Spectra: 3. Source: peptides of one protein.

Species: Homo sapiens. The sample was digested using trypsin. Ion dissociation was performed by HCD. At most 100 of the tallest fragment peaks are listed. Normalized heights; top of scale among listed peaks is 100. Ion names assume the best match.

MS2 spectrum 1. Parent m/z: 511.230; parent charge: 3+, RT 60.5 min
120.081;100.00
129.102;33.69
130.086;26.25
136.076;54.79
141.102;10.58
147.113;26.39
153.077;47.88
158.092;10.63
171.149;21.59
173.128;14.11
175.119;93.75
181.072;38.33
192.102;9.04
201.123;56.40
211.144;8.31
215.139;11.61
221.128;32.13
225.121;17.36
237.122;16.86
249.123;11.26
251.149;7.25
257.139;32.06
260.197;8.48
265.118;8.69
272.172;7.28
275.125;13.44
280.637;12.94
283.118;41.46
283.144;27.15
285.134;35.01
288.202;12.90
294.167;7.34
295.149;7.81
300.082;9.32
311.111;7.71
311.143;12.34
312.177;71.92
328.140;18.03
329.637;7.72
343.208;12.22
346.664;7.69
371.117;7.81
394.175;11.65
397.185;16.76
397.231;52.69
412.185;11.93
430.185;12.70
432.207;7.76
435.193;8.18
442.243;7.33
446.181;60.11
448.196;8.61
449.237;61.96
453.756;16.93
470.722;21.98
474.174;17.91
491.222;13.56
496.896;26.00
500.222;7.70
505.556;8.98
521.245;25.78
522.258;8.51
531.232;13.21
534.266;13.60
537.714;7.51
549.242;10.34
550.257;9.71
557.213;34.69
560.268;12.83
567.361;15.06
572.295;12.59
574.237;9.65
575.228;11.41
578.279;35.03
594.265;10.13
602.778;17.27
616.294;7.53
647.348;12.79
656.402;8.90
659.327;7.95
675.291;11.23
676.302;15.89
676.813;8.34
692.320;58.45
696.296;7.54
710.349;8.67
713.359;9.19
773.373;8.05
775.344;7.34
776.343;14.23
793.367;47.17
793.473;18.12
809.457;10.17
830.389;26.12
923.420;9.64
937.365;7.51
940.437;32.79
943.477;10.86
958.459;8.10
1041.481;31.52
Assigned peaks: 120.081 F immonium, 136.076 Y immonium, 153.077 a1+, 158.092 y1-NH3+, 175.119 y1+, 181.072 b1+, 221.128 internal-TF-CO, 225.121 y3++, 237.122 internal-YT-CO, 249.123 internal-TF, 265.118 internal-YT, 275.125 internal-HH, 280.637 y4-H2O++, 294.167 y2-H2O+, 295.149 y2-NH3+, 312.177 y2+, 328.140 b2+, 346.664 y5++, 394.175 internal-FYT-H2O, 397.185 y6++, 412.185 internal-FYT, 432.207 y3-NH3+, 449.237 y3+, 470.722 y7++, 505.556 precursor-NH3+++, 521.245 y8++, 560.268 y4-H2O+, 574.237 b4-H2O+, 578.279 y4+, 594.265 y9-NH3++, 602.778 y9++, 675.291 y5-NH3+, 692.320 y5+, 776.343 y6-NH3+, 793.367 y6+, 940.437 y7+, 1041.481 y8+
Shortlist: {"[Carbamyl]-HFYTFTNEHHR": "99%"}

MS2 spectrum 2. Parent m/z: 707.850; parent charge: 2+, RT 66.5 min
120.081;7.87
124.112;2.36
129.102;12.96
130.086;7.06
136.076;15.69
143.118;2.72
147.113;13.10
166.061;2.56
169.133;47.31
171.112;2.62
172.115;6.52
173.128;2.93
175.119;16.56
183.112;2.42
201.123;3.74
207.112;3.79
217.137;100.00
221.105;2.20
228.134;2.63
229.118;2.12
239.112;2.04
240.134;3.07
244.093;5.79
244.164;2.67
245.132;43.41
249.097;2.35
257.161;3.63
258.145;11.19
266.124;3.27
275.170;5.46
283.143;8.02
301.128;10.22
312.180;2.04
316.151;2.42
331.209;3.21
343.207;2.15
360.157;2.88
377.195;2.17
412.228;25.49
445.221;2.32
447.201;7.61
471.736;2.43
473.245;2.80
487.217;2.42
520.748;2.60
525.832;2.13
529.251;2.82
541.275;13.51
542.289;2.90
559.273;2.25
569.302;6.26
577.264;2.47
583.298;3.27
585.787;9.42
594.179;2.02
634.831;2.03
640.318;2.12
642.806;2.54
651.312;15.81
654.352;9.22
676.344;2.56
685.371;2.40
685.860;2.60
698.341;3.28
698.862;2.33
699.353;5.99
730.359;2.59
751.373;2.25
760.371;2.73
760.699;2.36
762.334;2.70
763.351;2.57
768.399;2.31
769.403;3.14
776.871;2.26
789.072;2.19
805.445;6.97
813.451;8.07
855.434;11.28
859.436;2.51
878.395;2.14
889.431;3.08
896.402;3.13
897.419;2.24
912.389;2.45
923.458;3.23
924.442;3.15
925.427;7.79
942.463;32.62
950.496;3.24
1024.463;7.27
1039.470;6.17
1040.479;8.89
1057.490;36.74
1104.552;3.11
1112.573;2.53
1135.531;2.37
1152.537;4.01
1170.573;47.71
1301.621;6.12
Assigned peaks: 129.102 y1-H2O+, 130.086 y1-NH3+, 147.113 y1+, 201.123 internal-LD-CO, 217.137 a2+, 228.134 internal-NL, 229.118 internal-LD, 245.132 b2+, 257.161 y2-H2O+, 258.145 y2-NH3+, 266.124 internal-HQ, 275.170 y2+, 316.151 internal-LDS, 360.157 internal-MLD, 412.228 y3+, 471.736 y8++, 473.245 b4+, 529.251 y9++, 541.275 y4+, 585.787 y10++, 642.806 y11-NH3++, 651.312 y11++, 654.352 y5+, 699.353 precursor-NH3++, 751.373 y6-NH3+, 768.399 y6+, 855.434 y7+, 924.442 y8-H2O+, 925.427 y8-NH3+, 942.463 y8+, 1039.470 y9-H2O+, 1040.479 y9-NH3+, 1057.490 y9+, 1170.573 y10+, 1301.621 y11+
Shortlist: {"IMLDSSNLQ[Deamidated]HQK": "99%"}

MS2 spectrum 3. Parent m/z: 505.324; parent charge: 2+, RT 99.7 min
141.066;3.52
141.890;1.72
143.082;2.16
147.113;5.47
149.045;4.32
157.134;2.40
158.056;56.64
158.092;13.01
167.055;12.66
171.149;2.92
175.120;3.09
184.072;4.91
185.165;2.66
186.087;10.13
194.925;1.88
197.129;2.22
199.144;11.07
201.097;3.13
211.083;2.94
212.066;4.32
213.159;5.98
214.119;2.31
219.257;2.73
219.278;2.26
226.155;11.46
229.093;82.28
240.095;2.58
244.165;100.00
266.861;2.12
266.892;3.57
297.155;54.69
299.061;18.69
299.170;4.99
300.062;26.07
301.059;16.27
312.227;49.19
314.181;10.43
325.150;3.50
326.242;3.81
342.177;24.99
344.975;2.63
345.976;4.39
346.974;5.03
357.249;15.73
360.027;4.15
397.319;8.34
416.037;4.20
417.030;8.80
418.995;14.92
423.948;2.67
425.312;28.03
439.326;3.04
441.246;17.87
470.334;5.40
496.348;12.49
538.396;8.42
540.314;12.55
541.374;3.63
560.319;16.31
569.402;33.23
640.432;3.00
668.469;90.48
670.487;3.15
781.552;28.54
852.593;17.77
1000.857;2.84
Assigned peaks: 147.113 y1+, 158.056 b1+, 171.149 internal-VV-CO, 185.165 internal-IV-CO, 199.144 internal-VV, 201.097 a2+, 211.083 b2-H2O+, 212.066 b2-NH3+, 213.159 internal-IV, 226.155 y2-H2O+, 229.093 b2+, 244.165 y2+, 312.227 internal-IVV, 314.181 a3+, 325.150 b3-NH3+, 326.242 internal-VLI, 342.177 b3+, 357.249 y3+, 425.312 internal-IVVL, 441.246 b4+, 470.334 y4+, 540.314 b5+, 569.402 y5+, 668.469 y6+, 781.552 y7+, 852.593 y8+
Shortlist: {"[Carbamyl]-NAIVVLIPK": "99%"}

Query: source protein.
Exosome complex exonuclease RRP44 (DIS3, Q9Y2L1).

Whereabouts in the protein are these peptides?
HFYTFTNEHHR (119-129), NAIVVLIPK (858-866), IMLDSSNLQHQK (911-922).

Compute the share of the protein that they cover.
3% of the sequence (32 out of 958 residues).